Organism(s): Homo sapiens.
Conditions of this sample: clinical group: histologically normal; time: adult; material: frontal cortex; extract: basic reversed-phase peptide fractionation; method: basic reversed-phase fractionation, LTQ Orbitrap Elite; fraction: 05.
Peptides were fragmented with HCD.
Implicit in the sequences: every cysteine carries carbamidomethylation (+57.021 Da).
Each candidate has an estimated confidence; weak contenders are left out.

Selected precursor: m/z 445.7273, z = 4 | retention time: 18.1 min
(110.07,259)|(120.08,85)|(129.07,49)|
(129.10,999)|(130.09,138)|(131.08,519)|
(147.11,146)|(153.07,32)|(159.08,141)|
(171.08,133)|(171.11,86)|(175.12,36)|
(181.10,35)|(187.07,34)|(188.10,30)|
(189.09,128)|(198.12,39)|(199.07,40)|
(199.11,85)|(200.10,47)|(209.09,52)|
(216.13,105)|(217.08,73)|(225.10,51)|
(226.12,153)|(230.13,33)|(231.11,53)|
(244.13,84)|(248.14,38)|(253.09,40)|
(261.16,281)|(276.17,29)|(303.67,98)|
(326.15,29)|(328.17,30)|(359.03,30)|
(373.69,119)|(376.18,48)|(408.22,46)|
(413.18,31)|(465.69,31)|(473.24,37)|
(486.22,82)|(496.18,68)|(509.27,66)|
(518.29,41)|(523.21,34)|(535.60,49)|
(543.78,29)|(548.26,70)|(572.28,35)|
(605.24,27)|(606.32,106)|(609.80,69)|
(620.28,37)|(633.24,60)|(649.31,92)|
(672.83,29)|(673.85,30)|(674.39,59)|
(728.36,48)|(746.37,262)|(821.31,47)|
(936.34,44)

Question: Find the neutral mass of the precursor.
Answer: Neutral mass = 4 × (m/z − 1.00728) = 1778.880 Da.

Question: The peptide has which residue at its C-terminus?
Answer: Residue: lysine (K).

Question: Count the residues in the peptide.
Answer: Residue count: 17.

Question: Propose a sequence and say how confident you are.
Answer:
- SAQFKGEASKPTTADNK, 99%

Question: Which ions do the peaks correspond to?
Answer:
y(1): 147.11
y(2): 261.16
y(2)^2: 131.08
y(3): 376.18
y(5): 548.26
y(6): 649.31
y(7): 746.37
y(7)^2: 373.69
y(12)^2: 609.80
y(13)^2: 673.85
b(2): 159.08
y(1)-H2O: 129.10
y(1)-NH3: 130.09
y(2)-NH3: 244.13
y(7)-H2O: 728.36
y(11)-H2O^2: 572.28
internal-PTTAD: 486.22
imm F: 120.08

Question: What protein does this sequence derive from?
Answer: Microtubule-associated protein 6 (MAP6, Q96JE9), residues 337 to 353.

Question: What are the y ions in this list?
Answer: y1, y2, y3, y5, y6, y7, y12 and y13.